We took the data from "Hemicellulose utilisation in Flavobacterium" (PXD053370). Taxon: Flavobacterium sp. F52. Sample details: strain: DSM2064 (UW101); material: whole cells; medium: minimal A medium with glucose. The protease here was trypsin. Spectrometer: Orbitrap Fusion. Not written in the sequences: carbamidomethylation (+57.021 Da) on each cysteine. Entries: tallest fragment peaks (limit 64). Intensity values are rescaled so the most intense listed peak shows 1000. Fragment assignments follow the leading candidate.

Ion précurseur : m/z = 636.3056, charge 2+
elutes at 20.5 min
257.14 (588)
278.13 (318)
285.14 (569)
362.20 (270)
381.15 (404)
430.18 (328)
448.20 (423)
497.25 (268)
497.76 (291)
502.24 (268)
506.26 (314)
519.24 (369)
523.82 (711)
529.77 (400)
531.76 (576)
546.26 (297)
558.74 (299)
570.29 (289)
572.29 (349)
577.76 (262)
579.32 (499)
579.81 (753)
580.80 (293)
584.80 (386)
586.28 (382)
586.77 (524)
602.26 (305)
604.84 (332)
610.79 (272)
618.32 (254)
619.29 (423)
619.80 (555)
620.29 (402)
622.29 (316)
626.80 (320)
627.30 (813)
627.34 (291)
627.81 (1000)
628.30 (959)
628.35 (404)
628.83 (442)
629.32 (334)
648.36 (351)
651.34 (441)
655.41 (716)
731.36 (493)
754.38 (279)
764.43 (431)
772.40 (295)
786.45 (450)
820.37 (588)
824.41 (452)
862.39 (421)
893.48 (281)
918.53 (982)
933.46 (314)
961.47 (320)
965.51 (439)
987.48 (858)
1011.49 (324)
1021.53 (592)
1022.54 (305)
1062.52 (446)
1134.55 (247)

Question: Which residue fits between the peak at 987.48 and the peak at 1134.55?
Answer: The spacing of 147.07 matches phenylalanine (F), whose residue mass is 147.07.

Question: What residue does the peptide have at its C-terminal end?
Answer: Lysine (K)

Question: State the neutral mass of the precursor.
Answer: It comes to 1270.597 Da, via (m/z − 1.00728) × 2.

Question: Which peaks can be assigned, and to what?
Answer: 257.14 = a2, 285.14 = b2, 430.18 = b3-H2O, 448.20 = b3, 519.24 = b4, 602.26 = b5-H2O, 620.29 = b5, 627.30 = parent-H2O++, 824.41 = y8, 987.48 = y9, 1134.55 = y10

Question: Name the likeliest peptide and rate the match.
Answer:
#1 HFYATYGGDIK, probability 0.99

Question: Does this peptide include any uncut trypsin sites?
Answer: No, none.

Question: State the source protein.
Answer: Glutamate dehydrogenase/leucine dehydrogenase (SAMN02927916_3520, A0ABY0LZF2, Flavobacterium anhuiense), residues 195 to 205; number of other genes with the same peptide: 2.

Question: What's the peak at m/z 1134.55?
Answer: m/z 1134.55 represents y10, namely the last 10 residues (FYATYGGDIK), charge 1+.

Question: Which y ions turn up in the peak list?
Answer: y8, y9 and y10.